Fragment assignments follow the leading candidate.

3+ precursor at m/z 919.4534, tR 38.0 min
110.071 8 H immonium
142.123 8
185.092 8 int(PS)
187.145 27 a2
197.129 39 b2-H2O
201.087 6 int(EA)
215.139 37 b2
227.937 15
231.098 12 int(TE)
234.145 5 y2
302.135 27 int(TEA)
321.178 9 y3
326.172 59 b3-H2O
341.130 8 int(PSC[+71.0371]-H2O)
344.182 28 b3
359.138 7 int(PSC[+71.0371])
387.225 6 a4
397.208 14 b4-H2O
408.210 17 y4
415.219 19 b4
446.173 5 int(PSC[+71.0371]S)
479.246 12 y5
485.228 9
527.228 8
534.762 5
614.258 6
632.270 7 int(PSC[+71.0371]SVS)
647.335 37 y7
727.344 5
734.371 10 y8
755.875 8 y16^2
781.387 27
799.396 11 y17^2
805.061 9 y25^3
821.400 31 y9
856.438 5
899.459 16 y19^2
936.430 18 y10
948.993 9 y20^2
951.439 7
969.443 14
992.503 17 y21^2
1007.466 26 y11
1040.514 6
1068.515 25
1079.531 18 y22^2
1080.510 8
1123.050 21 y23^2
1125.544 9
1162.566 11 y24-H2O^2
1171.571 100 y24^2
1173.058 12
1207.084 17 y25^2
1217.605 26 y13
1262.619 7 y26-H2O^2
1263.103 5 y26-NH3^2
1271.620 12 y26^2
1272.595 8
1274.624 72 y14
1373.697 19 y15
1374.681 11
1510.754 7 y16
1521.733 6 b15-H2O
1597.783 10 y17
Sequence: LTEAPSC[+71.0371]SVSISHVGPIADSSPAASSSK [90%]
Mods: propionamide on C7 | Monoisotopic mass: 2755.3334 Da | Precursor mass error: +1.8 ppm | Share of listed intensity explained: 82% | Bond coverage: 22 of 27 | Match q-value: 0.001 | Source protein: PHD finger protein 24 (Phf24, Q80TL4) | Position in protein: 328-355 | Observed mass: 2755.338 Da | Residues the ladder does not order: L1-T2, S10-I11, P16-I17, P22-A23, S27-K28

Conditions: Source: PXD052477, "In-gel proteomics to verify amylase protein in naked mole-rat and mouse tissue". Species in the dataset: Mus musculus and Heterocephalus glaber. Proteins were digested with trypsin. Mass spectrometer: Orbitrap Exploris 480. Fragmentation method: HCD.